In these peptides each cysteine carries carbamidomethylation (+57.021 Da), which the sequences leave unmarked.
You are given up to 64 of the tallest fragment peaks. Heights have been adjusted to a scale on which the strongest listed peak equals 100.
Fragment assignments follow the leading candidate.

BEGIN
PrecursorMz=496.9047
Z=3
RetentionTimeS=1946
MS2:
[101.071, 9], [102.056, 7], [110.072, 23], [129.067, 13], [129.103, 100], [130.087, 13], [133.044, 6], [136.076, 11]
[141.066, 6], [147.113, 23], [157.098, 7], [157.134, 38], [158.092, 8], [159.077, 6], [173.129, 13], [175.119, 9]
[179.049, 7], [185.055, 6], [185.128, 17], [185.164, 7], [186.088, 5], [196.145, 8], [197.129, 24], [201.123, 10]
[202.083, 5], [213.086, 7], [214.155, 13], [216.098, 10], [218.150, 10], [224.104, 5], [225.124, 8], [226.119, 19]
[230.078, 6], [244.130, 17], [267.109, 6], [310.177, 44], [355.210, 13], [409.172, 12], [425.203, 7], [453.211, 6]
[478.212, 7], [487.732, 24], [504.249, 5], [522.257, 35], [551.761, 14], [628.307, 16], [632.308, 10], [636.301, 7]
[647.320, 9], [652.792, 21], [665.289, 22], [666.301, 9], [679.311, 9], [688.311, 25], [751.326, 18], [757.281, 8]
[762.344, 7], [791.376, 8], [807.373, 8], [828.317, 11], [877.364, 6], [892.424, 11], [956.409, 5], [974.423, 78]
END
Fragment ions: 147.11 (y1), 218.15 (y2), 355.21 (y3), 647.32 (y5), 762.34 (y6), 877.36 (y7), 974.42 (y8), 551.76 (y9^2), 652.79 (y11^2), 688.31 (y12^2), 185.13 (b2), 129.10 (y1-18), 130.09 (y1-17), 201.12 (y2-17), 956.41 (y8-18), 679.31 (y12-18^2), 157.13 (a2), 757.28 (PDDYEH internal), 102.06 (imm. E), 110.07 (imm. H), 136.08 (imm. Y)
Possible identities:
  LASDKPDDYEHAK, 0.99
Modifications: none
Molecular formula: C64H97N17O24
Theoretical neutral mass: 1487.6892 Da
Share of listed intensity explained: 48%
Backbone bonds with an ion: 10 of 12
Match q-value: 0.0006
Species: Gallus gallus
Precursor neutral mass: 1487.692 Da

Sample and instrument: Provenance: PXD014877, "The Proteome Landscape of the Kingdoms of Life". Protease for the digest: trypsin. The measurements used Q Exactive as the mass spectrometer and HCD for fragmentation.